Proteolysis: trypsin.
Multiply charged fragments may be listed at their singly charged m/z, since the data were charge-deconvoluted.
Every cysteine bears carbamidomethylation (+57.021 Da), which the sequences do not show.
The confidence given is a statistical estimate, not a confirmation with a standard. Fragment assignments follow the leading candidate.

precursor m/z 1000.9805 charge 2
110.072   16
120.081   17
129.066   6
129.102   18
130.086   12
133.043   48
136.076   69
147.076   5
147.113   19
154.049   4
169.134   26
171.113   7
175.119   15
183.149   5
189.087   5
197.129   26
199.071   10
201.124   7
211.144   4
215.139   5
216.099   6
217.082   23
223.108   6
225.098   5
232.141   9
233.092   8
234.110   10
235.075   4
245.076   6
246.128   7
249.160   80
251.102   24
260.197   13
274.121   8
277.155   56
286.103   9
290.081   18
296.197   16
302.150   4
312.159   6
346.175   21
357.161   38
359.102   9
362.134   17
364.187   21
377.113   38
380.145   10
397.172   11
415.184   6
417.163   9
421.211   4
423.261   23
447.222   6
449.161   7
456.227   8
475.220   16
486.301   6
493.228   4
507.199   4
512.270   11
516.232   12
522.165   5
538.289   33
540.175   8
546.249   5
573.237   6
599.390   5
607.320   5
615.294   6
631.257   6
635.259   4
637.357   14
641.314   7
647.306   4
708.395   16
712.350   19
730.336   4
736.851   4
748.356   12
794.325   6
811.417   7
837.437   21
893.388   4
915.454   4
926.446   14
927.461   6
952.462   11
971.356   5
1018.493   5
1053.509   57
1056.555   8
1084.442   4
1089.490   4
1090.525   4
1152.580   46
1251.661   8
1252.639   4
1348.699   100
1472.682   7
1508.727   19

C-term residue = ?
K (lysine).

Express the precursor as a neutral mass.
1999.946 Da, i.e. (m/z − 1.00728) × 2.

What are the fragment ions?
129.102 is y1-H2O; 130.086 is y1-NH3; 133.043 is imm C(cam); 136.076 is imm Y; 147.113 is y1; 169.134 is int. PV-CO; 171.113 is int. AV; 189.087 is int. SE-CO; 197.129 is int. PV; 199.071 is int. SE-H2O; 201.124 is int. VT; 217.082 is int. SE; 223.108 is int. YS-CO; 233.092 is int. YS-H2O; 245.076 is int. DE; 249.160 is a2; 251.102 is int. YS; 260.197 is y2; 277.155 is b2; 290.081 is int. EC; 296.197 is int. PVV; 346.175 is b3-H2O; 357.161 is int. CPV; 359.102 is int. SEC-H2O; 362.134 is int. YSE-H2O; 364.187 is b3; 377.113 is int. SEC; 380.145 is int. YSE; 415.184 is int. DEAV; 417.163 is int. TDEA; 423.261 is y3; 456.227 is int. CPVV; 475.220 is b4-H2O; 493.228 is b4; 512.270 is int. PVVTD; 538.289 is y4; 540.175 is int. YSEC; 637.357 is y5; 641.314 is int. PVVTDE; 708.395 is y6; 837.437 is y7; 952.462 is y8; 1053.509 is y9; 1152.580 is y10; 1348.699 is y12; 1508.727 is y13

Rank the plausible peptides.
IYSECPVVTDEAVDYLK
Certainty: 0.99

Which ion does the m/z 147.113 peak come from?
m/z 147.113: y1, the last residue (K), charge 1+.

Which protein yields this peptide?
SFRICE_008620 (SFRICE_008620, A0A2H1VCZ9, Spodoptera frugiperda), residues 671 to 687; the same sequence is also encoded elsewhere (other genes: 3).

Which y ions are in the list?
y1, y2, y3, y4, y5, y6, y7, y8, y9, y10, y12 and y13.